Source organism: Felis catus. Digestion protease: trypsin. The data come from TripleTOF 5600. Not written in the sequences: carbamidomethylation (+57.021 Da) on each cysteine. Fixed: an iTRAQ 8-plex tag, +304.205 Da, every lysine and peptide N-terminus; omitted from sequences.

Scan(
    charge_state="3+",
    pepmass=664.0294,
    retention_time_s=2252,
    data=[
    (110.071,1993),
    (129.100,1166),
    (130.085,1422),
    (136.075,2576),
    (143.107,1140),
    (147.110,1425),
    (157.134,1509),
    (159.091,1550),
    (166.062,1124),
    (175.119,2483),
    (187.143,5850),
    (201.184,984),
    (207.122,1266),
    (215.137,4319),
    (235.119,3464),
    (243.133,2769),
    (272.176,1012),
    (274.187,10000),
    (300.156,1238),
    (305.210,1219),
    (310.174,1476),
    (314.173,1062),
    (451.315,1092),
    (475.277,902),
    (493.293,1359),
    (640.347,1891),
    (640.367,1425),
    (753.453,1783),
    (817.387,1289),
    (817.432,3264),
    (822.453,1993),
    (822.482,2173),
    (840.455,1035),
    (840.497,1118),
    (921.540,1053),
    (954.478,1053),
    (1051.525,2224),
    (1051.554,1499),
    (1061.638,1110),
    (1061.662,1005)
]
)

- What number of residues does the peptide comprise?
  Number of residues: 14.

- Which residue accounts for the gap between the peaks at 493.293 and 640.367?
  Gap 147.074: phenylalanine (F), residue mass 147.068.

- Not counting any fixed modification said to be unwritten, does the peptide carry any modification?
  No, none to report.

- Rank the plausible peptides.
  STFLSVPHWIEDVR
Est. probability: 99%

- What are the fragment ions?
  y1 (175.119), y2 (274.187), y6 (817.432), y7 (954.478), y8 (1051.525), b2 (493.293), b3 (640.367), b4 (753.453), b2-H2O (475.277), b5-H2O (822.453), b6-H2O (921.540), imm(H) (110.071), imm(W) (159.091)

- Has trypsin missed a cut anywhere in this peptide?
  Zero missed sites.

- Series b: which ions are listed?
  b2, b3 and b4.

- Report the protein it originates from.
  RAB43, member RAS oncogene family (RAB43, A0ABI7WW27), residues 104 to 117.